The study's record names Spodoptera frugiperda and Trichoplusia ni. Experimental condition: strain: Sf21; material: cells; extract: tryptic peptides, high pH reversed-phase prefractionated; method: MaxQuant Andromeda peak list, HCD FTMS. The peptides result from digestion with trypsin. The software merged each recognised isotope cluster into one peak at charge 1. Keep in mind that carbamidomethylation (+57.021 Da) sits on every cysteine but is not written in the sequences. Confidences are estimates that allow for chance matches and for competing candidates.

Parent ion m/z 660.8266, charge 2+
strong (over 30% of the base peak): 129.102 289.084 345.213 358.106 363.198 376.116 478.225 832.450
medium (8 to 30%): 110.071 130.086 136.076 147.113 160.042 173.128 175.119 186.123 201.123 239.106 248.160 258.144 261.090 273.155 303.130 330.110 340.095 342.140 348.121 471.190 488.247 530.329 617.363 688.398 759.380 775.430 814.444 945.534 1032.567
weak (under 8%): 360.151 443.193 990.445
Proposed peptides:
1) (+27.99)-MESLGSASGKPTK, 90%
Modified residues: formylation on the N-terminus | Elemental formula: C54H93N15O21S | Calculated mass: 1319.6391 Da | Error: -0.4 ppm | Precursor neutral mass: 1319.639 Da | Residues the ladder does not order: G9-K10
Explained peaks: y_1-H2O (129.102); y_1-NH3 (130.086); y_1 (147.113); b_1 (160.042); int SL-CO (173.128); int GK (186.123); int SL (201.123); y_2 (248.160); int SLG (258.144); a_2 (261.090); int SGK (273.155); b_2 (289.084); int GSAS (303.130); y_3 (345.213); a_3 (348.121); b_3-H2O (358.106); b_3 (376.116); b_4-H2O (471.190); y_5 (530.329); y_6 (617.363); y_7 (688.398); y_8 (775.430); y_9-H2O (814.444); y_9 (832.450); y_10 (945.534); y_11 (1032.567)